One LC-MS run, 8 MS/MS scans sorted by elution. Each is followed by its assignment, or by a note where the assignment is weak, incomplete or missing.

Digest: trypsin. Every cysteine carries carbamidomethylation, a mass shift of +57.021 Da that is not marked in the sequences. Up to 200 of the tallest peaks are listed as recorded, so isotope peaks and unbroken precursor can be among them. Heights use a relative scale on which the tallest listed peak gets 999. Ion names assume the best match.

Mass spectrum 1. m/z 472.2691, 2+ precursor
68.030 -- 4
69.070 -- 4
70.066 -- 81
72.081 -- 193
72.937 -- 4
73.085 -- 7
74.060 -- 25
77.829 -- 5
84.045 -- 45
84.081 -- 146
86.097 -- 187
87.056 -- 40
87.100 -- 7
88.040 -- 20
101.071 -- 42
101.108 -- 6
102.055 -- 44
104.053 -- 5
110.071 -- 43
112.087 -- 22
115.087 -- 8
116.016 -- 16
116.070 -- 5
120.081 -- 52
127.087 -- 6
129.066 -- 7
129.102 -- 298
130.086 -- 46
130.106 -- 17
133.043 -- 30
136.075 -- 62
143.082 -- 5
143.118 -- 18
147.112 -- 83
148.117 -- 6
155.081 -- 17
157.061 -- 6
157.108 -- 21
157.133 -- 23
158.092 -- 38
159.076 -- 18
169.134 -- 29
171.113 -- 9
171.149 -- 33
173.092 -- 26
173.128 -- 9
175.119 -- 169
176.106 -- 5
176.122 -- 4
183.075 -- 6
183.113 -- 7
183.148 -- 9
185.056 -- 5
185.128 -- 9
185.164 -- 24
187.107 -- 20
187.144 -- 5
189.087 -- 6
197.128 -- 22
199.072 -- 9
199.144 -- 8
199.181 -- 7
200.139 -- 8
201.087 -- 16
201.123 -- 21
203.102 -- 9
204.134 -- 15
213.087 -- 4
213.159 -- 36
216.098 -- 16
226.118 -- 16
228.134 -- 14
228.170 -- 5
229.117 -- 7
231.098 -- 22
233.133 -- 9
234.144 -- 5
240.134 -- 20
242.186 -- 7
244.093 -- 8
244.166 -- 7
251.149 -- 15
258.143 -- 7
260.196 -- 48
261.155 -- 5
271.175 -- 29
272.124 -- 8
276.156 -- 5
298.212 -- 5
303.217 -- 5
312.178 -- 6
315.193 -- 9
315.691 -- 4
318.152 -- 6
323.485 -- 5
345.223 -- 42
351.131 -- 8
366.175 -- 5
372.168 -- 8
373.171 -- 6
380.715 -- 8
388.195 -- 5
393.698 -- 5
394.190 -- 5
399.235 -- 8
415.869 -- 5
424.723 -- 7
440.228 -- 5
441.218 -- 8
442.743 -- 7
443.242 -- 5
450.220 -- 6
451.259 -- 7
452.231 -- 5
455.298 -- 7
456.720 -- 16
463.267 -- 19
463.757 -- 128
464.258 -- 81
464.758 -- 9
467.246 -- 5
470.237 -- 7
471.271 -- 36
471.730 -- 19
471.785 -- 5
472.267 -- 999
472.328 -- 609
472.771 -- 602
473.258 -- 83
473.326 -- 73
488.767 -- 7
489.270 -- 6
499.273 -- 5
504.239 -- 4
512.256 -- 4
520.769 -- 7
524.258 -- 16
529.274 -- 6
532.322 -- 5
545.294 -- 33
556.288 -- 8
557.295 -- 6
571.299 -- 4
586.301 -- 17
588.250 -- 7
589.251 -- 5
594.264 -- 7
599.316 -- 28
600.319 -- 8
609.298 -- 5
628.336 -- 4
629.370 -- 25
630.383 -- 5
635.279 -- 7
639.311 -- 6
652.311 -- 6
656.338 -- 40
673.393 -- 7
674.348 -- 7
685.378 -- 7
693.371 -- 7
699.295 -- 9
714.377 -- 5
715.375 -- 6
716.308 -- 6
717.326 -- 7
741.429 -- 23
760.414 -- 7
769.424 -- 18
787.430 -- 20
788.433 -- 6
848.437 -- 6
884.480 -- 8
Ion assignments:
ion	m/z
immonium E-H2O	84.045
immonium L/I	86.097
immonium L/I 13C	87.100
immonium E	102.055
immonium R-NH3	112.087
y1-H2O	157.108
y1-NH3	158.092
y1	175.119
y1 13C	176.122
y2-NH3	271.175
y3	345.223
b3	399.235
precursor-H2O^2	463.267
precursor-NH3^2	463.757
precursor-NH3^2 13C	464.258
precursor-NH3^2 13C2	464.758
precursor^2	472.267
precursor^2 13C	472.771
y5	545.294
b5	599.316
b5 13C	600.319
b6-NH3	639.311
b6	656.338
y6	674.348
a7	741.429
b7	769.424
y7	787.430
y7 13C	788.433
Proposed peptide: RLEAEGIR
Chance of being right: 0.85
Lower-ranked matches: something unlisted [0.15]
Theoretical neutral mass: 942.5247 Da
Precursor error: -1.1 ppm
Order not fixed by the main ion series: A4-E5

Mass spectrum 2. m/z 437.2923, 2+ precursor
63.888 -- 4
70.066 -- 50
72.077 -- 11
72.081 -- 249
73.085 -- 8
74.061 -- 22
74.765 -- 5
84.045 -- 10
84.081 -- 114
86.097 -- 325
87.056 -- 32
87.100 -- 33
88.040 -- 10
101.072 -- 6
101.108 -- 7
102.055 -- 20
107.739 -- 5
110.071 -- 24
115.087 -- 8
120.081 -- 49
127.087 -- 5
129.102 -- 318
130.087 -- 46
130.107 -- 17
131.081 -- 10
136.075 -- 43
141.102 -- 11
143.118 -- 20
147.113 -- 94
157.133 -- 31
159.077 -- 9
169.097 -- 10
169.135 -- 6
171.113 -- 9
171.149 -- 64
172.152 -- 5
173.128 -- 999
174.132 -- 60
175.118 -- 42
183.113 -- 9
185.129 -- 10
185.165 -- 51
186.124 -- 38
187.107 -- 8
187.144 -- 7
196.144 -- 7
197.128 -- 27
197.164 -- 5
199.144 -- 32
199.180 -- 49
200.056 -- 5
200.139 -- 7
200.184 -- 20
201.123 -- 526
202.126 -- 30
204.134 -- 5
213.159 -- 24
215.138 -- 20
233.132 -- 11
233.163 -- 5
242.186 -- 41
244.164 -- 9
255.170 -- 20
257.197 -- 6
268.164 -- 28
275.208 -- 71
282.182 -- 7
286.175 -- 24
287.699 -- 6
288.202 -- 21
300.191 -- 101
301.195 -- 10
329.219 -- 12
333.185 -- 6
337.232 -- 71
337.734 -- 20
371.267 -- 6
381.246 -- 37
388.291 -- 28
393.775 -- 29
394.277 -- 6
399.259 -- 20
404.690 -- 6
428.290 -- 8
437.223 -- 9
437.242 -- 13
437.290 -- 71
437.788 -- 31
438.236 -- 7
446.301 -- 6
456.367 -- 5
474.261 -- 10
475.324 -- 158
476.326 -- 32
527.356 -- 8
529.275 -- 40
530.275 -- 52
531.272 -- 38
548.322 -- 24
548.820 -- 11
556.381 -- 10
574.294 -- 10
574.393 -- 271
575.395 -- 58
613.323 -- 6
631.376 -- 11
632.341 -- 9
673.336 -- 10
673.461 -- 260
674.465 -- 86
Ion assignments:
ion	m/z
immonium V	72.081
immonium V 13C	73.085
immonium K-NH3	84.081
immonium L/I	86.097
immonium L/I 13C	87.100
immonium K	101.108
y1-H2O	129.102
y1-NH3	130.087
y1-H2O 13C	130.107
y1	147.113
internal-VS-H2O	169.097
internal-VV-CO	171.149
internal-VV-CO 13C	172.152
a2	173.128
a2 13C	174.132
b2-H2O	183.113
internal-LV-CO	185.165
internal-VS	187.107
internal-VV	199.144
b2	201.123
b2 13C	202.126
internal-LV	213.159
internal-LK	242.186
y2-H2O	257.197
internal-VVS-H2O	268.164
y2	275.208
b3-H2O	282.182
internal-VVS	286.175
y5^2	287.699
b3	300.191
b3 13C	301.195
internal-SLK	329.219
y6^2	337.232
y6^2 13C	337.734
y3-NH3	371.267
b4-H2O	381.246
y3	388.291
y7^2	393.775
y7^2 13C	394.277
b4	399.259
precursor-H2O^2	428.290
precursor^2	437.290
precursor^2 13C	437.788
y4	475.324
y4 13C	476.326
y5-H2O	556.381
y5	574.393
y5 13C	575.395
y6	673.461
y6 13C	674.465
Proposed peptide: SLVVSLKK
Chance of being right: 0.95
Theoretical neutral mass: 872.5695 Da
Precursor error: +0.6 ppm
Order not fixed by the main ion series: none

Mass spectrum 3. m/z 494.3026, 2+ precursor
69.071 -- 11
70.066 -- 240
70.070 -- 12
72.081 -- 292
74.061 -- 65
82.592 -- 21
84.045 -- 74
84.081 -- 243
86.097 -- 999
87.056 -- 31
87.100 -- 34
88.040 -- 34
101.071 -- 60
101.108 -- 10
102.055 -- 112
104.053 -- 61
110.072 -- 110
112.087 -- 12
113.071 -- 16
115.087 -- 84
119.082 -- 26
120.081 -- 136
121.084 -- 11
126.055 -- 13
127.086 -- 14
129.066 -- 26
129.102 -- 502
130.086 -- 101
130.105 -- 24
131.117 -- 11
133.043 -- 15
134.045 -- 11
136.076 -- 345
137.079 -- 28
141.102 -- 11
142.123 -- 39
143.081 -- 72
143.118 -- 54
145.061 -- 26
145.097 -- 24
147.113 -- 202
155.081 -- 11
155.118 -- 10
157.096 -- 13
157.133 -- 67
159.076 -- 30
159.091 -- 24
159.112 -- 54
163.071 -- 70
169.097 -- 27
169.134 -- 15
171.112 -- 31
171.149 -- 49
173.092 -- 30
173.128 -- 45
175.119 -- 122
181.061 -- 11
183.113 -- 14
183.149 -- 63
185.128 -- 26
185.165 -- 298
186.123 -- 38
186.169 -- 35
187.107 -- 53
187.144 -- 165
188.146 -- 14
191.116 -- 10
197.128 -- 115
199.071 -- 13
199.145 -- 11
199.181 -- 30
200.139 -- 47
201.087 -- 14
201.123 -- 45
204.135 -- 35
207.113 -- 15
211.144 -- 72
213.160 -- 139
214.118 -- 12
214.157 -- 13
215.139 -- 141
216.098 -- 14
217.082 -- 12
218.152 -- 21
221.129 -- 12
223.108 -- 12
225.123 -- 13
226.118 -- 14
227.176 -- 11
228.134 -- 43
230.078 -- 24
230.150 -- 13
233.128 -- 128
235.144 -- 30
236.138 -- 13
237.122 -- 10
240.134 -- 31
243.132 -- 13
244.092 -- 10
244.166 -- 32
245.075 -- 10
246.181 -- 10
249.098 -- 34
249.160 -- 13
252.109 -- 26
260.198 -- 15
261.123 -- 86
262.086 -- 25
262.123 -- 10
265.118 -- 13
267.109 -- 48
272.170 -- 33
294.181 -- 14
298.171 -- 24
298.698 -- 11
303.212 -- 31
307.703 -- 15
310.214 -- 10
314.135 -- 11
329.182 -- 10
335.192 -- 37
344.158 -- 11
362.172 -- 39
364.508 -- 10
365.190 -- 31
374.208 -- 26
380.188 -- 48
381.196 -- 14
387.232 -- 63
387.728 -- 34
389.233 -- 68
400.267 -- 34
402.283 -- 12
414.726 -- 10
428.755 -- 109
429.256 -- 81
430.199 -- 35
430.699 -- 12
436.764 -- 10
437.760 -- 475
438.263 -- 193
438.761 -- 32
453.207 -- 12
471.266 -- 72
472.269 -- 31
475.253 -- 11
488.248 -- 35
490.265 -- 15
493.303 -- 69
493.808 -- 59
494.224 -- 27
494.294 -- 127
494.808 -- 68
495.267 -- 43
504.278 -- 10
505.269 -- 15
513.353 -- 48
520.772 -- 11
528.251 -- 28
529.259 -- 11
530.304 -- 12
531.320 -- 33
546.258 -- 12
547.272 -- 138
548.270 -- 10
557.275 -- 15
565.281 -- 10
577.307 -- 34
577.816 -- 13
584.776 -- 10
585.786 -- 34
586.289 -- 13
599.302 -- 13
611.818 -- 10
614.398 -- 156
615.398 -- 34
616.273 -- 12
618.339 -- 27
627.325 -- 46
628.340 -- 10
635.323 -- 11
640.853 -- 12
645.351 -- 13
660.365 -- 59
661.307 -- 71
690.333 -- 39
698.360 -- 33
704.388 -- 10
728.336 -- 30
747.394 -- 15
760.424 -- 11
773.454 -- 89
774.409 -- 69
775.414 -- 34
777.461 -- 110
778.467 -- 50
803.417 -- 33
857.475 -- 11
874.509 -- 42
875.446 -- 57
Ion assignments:
ion	m/z
immonium P	70.066
immonium T	74.061
immonium K-NH3	84.081
immonium L/I	86.097
immonium L/I 13C	87.100
immonium K	101.108
immonium R-NH3	112.087
immonium Y	136.076
immonium Y 13C	137.079
y1	175.119
a2	183.149
b2	211.144
y2	272.170
y5-H2O^2	298.698
y5^2	307.703
internal-PYT-H2O	344.158
internal-PYT	362.172
b3	374.208
y6^2	389.233
y3	400.267
y7-H2O^2	428.755
y7-H2O^2 13C	429.256
y7^2	437.760
y7^2 13C	438.263
y7^2 13C2	438.761
b4	475.253
y4	513.353
y5	614.398
y5 13C	615.398
y6	777.461
y6 13C	778.467
y7	874.509
Proposed peptide: IPYTIKPR
Chance of being right: 0.99
Theoretical neutral mass: 986.5913 Da
Precursor error: -0.7 ppm
Order not fixed by the main ion series: none

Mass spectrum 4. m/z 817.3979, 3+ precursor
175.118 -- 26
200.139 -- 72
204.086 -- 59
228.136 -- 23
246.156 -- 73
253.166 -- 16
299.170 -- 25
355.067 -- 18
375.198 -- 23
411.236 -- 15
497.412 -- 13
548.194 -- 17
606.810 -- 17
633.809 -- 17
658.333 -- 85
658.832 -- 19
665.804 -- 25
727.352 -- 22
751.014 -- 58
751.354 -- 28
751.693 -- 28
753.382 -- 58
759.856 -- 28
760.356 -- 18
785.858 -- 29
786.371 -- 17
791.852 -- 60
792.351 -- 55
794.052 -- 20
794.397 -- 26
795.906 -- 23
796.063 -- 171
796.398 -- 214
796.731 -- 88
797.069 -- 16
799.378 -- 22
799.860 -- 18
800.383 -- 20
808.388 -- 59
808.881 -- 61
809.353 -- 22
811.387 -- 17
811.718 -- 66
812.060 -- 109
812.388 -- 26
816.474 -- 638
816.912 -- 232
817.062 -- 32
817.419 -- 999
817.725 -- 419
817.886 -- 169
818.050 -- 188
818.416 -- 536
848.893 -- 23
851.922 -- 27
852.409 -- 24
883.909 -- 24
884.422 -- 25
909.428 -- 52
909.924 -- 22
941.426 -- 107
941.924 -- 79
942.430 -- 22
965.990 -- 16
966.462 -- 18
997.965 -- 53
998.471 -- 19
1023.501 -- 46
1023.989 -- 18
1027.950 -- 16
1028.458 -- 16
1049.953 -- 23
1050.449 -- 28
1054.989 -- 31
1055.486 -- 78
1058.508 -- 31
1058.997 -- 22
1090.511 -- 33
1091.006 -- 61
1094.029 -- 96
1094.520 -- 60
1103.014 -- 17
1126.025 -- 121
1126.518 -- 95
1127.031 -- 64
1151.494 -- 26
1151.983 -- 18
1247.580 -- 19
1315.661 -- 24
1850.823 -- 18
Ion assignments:
ion	m/z
y1	175.118
b2	200.139
y2	246.156
b3-H2O	253.166
internal-ANL	299.170
y3	375.198
y11-CH4SO^2	633.809
y11^2	665.804
y20^3	751.014
y20^3 13C	751.354
y20^3 13C2	751.693
y13-CH4SO^2	759.856
y13-CH4SO^2 13C	760.356
y13^2	791.852
y13^2 13C	792.351
precursor-CH4SO^3	796.063
precursor-CH4SO^3 13C	796.398
precursor-CH4SO^3 13C2	796.731
precursor-CH4SO^3 13C3	797.069
precursor-H2O^3	811.387
precursor-NH3^3	811.718
y15^2	883.909
y16-CH4SO^2	909.428
y16-CH4SO^2 13C	909.924
y16^2	941.426
y16^2 13C	941.924
y16^2 13C2	942.430
y17^2	997.965
y17^2 13C	998.471
y18^2	1054.989
y19-CH4SO^2	1058.508
y19^2	1090.511
y19^2 13C	1091.006
y20-CH4SO^2	1094.029
b20^2	1103.014
y20^2	1126.025
y20^2 13C	1126.518
Proposed peptide: AKAANLDAIHDTVHEM(ox)ARDEAR
Chance of being right: 0.99
Theoretical neutral mass: 2449.1768 Da
Precursor error: -2.0 ppm
Order not fixed by the main ion series: A1-K2, A8-I9, H10-D11, T12-D19

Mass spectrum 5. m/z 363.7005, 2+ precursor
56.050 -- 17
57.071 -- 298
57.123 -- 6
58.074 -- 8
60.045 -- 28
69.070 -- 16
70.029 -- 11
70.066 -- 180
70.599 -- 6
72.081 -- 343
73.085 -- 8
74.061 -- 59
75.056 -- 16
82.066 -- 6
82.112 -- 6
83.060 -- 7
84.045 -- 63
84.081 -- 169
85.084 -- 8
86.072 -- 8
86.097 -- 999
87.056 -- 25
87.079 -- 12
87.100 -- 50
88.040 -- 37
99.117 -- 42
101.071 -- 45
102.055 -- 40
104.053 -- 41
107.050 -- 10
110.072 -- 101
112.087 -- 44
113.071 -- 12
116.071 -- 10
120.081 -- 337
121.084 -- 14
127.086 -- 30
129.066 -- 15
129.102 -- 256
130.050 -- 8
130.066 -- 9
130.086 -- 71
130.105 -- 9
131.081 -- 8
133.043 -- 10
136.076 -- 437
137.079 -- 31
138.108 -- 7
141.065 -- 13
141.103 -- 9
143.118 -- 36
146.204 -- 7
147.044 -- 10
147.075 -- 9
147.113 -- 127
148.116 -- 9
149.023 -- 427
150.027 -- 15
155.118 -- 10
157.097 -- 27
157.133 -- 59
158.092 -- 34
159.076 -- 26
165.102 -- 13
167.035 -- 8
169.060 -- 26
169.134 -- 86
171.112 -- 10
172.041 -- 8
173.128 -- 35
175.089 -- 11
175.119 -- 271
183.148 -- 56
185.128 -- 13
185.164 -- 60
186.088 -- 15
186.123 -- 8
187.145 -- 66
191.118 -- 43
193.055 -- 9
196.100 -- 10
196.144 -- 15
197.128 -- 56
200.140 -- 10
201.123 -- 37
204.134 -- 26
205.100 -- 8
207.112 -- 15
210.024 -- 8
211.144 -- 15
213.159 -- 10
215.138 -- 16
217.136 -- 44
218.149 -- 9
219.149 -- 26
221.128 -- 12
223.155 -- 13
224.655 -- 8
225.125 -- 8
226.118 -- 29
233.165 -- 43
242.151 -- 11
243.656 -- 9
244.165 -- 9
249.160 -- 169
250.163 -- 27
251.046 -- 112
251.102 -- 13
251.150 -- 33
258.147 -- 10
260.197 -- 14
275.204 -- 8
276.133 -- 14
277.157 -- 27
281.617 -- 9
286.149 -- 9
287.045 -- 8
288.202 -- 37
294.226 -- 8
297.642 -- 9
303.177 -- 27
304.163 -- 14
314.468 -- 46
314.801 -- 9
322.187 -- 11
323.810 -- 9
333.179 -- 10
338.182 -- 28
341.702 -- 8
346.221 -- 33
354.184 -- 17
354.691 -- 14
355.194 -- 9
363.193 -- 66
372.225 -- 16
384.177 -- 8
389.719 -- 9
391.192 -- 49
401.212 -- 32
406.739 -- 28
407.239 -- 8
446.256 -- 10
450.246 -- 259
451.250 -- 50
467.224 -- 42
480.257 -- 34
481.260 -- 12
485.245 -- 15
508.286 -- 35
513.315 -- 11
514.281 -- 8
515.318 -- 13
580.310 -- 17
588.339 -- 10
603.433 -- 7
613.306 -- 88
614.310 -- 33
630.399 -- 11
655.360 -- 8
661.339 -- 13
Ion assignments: none made
Proposed peptide: unknown

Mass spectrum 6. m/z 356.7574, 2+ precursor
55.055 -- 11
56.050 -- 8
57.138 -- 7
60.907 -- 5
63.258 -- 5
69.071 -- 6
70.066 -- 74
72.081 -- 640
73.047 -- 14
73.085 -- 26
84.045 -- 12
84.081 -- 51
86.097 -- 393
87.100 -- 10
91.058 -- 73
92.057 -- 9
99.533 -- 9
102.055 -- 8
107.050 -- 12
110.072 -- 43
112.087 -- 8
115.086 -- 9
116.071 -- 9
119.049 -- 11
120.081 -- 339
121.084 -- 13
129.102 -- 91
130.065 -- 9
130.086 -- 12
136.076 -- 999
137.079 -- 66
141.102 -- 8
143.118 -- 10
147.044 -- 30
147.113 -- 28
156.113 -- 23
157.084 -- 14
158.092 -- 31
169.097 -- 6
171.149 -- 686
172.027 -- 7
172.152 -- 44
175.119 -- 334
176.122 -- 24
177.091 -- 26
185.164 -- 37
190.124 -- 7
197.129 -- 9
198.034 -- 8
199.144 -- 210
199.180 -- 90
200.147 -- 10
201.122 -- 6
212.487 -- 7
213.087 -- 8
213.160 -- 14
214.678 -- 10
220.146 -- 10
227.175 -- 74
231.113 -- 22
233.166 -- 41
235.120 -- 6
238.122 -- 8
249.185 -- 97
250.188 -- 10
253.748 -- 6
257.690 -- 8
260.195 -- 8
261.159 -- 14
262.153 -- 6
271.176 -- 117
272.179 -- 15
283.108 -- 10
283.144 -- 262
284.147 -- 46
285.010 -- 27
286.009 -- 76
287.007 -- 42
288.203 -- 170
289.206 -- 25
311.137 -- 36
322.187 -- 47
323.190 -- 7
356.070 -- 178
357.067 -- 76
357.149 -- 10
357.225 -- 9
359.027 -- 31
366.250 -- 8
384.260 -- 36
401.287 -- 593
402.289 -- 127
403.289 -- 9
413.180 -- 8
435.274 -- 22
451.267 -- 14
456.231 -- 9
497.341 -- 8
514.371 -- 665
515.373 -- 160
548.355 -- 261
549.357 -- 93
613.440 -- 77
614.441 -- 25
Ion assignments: none made
Proposed peptide: no confident match

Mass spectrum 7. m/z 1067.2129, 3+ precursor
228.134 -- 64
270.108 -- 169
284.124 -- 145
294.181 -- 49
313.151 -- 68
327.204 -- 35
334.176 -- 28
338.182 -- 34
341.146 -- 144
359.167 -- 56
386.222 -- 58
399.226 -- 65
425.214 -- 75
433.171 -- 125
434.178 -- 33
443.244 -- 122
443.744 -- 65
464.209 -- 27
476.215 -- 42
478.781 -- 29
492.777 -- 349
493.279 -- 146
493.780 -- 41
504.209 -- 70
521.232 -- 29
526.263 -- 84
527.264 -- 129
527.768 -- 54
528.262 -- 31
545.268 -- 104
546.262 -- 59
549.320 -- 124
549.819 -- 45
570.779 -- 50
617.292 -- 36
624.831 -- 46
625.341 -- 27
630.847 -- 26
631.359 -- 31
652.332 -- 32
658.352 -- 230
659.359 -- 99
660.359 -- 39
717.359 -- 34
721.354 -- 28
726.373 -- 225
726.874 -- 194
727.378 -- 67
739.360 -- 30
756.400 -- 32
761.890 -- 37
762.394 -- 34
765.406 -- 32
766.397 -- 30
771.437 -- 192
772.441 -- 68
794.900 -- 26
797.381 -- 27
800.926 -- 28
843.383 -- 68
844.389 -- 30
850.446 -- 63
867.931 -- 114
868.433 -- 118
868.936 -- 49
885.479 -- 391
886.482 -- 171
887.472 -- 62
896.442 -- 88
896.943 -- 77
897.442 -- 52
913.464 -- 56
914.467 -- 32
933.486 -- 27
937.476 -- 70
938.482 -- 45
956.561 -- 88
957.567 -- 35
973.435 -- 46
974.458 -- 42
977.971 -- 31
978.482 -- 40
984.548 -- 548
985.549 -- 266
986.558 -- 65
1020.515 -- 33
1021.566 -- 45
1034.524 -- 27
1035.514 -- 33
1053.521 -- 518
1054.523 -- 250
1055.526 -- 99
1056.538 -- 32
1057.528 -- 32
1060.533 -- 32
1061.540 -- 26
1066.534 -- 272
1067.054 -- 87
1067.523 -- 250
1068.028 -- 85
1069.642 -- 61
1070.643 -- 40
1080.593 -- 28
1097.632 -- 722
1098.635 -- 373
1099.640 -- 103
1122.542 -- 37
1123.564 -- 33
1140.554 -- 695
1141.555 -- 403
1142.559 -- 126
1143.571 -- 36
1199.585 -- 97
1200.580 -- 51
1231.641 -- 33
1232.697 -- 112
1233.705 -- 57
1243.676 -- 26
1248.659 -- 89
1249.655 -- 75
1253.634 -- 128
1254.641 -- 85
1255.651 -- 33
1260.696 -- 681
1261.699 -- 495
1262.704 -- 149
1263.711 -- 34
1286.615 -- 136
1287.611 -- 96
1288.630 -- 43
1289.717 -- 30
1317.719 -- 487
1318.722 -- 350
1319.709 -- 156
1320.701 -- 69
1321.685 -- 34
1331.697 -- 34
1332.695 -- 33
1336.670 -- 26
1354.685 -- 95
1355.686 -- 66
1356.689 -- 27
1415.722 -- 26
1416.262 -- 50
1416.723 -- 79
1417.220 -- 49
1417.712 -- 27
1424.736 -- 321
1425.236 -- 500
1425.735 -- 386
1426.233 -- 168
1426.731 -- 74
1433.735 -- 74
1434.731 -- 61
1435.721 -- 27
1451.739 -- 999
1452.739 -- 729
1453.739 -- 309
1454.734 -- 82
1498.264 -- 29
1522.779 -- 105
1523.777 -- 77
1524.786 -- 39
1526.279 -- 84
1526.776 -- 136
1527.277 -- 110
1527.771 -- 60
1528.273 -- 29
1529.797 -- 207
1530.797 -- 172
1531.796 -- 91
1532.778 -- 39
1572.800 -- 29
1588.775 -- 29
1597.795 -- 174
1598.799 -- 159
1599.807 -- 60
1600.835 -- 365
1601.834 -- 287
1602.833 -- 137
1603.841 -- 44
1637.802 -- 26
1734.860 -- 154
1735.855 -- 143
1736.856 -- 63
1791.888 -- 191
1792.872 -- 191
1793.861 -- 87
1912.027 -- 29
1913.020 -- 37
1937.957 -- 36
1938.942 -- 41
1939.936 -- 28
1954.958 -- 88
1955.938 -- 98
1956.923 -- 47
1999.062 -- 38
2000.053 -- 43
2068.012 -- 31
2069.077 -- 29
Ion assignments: none made
Proposed peptide: not identified

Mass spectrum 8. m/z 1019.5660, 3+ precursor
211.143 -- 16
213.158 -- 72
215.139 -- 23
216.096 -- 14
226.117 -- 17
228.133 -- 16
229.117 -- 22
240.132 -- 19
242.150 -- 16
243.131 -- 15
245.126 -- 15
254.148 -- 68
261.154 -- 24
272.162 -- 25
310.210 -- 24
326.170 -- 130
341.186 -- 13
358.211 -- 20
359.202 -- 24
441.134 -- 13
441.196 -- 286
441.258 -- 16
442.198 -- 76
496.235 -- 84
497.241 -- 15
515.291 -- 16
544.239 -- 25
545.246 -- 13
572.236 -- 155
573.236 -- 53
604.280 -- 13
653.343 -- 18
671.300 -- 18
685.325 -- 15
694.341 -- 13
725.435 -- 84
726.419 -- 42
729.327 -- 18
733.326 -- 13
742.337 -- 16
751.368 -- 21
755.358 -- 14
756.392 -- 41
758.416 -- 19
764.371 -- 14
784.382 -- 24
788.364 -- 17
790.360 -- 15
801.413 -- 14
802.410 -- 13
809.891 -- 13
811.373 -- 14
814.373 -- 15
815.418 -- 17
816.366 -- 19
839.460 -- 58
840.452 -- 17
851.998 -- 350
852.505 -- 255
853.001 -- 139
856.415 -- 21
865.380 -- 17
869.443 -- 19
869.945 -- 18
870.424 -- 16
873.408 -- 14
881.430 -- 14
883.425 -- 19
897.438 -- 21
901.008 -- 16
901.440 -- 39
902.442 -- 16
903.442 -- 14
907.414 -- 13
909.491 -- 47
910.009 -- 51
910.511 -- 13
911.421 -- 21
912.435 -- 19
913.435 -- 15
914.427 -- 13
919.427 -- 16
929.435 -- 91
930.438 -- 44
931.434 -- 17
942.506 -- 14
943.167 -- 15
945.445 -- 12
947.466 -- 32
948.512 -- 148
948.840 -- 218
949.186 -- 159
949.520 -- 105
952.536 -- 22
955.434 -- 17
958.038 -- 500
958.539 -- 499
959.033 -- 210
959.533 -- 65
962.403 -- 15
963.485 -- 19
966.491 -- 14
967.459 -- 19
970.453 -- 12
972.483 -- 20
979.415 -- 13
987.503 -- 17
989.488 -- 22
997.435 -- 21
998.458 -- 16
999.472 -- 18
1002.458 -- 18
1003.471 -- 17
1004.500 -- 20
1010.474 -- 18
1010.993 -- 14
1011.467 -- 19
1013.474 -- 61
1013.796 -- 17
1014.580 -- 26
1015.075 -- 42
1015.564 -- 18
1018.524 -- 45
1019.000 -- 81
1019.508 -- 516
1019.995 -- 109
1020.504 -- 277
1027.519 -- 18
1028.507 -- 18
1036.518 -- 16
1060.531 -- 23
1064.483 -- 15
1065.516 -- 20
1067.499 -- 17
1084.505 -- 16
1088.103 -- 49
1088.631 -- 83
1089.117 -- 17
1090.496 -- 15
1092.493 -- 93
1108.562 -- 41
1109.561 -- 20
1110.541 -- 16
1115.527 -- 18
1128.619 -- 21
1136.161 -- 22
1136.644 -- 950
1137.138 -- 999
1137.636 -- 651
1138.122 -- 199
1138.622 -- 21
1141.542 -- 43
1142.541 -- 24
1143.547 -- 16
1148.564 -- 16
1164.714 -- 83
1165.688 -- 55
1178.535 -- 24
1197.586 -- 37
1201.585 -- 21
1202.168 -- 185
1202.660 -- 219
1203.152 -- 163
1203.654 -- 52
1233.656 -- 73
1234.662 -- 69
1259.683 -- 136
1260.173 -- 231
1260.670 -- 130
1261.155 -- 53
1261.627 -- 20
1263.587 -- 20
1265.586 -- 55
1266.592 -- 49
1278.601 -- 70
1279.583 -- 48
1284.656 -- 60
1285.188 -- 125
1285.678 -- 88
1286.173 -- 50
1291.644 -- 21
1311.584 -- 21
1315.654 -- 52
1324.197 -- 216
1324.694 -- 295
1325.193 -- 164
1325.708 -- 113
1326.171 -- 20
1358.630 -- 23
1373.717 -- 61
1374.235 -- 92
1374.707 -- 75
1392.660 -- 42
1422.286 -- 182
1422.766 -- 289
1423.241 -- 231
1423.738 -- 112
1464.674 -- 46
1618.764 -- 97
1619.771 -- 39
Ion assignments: none made
Proposed peptide: unassigned